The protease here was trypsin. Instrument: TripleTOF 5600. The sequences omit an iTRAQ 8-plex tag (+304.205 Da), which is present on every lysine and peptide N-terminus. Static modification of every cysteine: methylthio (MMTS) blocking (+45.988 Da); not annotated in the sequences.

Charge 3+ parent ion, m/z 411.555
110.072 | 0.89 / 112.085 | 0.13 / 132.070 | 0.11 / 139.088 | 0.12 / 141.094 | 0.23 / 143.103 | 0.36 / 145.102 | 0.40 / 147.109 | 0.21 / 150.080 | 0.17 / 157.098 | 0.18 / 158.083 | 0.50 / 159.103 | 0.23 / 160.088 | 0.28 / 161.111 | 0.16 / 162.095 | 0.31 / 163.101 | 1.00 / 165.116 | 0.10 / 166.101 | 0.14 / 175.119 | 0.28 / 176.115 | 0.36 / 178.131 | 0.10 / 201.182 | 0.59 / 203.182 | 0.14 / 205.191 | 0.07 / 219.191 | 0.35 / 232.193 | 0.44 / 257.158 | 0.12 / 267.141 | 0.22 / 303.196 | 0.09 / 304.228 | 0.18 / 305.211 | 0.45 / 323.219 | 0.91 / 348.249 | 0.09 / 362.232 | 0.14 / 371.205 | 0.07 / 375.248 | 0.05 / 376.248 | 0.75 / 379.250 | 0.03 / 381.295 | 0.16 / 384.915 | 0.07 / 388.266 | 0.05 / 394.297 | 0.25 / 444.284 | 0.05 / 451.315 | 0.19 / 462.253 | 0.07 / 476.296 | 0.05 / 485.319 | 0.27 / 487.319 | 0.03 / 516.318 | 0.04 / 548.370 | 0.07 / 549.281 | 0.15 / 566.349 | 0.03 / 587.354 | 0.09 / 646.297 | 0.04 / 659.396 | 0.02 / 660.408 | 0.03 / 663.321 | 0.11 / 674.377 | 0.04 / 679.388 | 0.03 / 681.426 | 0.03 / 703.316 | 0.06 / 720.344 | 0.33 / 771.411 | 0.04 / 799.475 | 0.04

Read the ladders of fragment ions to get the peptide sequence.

Precursor neutral mass is 1231.643 Da (m/z 411.555, charge state 3+).

y-ion series, C-terminus onward, starting at 19.018 (water plus a proton):
y1 175.119: +156.101 = R
y 462.253: +287.134 = maybe M + R, or T + W; order not shown
y 549.281: +87.028 = S
y 663.321: +114.040 = N
y 720.344: +57.023 = G
Step from the final y ion to the whole peptide (MH+): 512.31 = maybe A + H, after taking off the terminal +304.21; order not shown

The b series is read from the N-terminus and starts from a proton (1.007):
b1 376.248: +375.241 = A with the terminal +304.21
b 771.411: +395.163 = residues left unassigned

Between the cleavages of b 376.248 and y 720.344, by the precursor mass: 137.07 = H

Together the steps give AHGNS[gap 287.134]R, with each open stretch written as its mass.

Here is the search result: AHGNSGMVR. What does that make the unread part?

GMV accounts for the 287.134 gap (calc. 287.130).
Calculated mass 1231.640 Da; observed 1231.643 Da.

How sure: confident
Marked peaks:
* 110.072 = imm(H)
* 376.248 = b1
* 305.211 = cleaved tag
* 720.344 = y7
* 175.119 = y1
* 485.319 = a2
* 549.281 = y5
* 257.158 = b2^2+
* 663.321 = y6
* 348.249 = a1
* 462.253 = y4
* 703.316 = y7-NH3
* 646.297 = y6-NH3
* 771.411 = b5